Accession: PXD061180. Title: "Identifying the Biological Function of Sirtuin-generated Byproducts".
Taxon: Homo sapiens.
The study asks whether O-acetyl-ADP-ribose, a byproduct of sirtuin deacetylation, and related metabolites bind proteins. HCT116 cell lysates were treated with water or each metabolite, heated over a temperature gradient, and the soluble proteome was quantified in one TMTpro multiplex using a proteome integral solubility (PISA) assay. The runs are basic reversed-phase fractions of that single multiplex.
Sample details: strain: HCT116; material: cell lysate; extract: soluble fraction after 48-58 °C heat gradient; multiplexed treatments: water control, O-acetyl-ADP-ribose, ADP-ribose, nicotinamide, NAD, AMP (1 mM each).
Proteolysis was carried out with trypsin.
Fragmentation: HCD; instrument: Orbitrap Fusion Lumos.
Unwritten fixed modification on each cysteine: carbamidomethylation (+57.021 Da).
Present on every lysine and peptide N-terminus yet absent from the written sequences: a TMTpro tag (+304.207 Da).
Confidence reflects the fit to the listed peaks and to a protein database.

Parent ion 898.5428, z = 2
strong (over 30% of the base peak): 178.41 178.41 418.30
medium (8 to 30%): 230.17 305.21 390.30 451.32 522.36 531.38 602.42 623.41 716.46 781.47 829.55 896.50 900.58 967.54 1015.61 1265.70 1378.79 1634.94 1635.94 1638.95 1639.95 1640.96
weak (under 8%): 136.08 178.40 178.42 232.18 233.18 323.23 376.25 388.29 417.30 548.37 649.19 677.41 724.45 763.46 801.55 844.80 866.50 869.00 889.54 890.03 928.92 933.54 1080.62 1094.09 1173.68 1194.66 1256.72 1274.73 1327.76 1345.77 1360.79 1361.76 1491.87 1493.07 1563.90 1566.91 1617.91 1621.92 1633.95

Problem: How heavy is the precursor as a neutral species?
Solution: Applying (m/z − 1.00728) × 2 yields 1795.071 Da.

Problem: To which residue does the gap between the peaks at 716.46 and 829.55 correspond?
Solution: It works out to 113.09, which fits leucine or isoleucine (L/I) (residue mass 113.08).

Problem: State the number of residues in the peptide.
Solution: It has 12 residues.

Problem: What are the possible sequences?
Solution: ILANIADGTTAK
Posterior probability: 0.99

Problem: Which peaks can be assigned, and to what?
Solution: b1 = 418.30, y5 = 781.47, y7 = 967.54, b4 = 716.46, y1 = 451.32, b7 = 1015.61, b2 = 531.38, y11 = 1378.79, b3 = 602.42, b5 = 829.55, tag ion = 305.21, y2 = 522.36, y6 = 896.50, a1 = 390.30, b6 = 900.58, y10 = 1265.70, y3 = 623.41, y9 = 1194.66, parent-NH3++ = 890.03, y5-H2O = 763.46, b9 = 1173.68, y8 = 1080.62, y4 = 724.45, b11 = 1345.77, a5 = 801.55, parent-H2O++ = 889.54, b10 = 1274.73, b10-H2O = 1256.72, b11-H2O = 1327.76, y11-NH3 = 1361.76, y11-H2O = 1360.79

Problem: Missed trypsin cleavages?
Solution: No missed sites.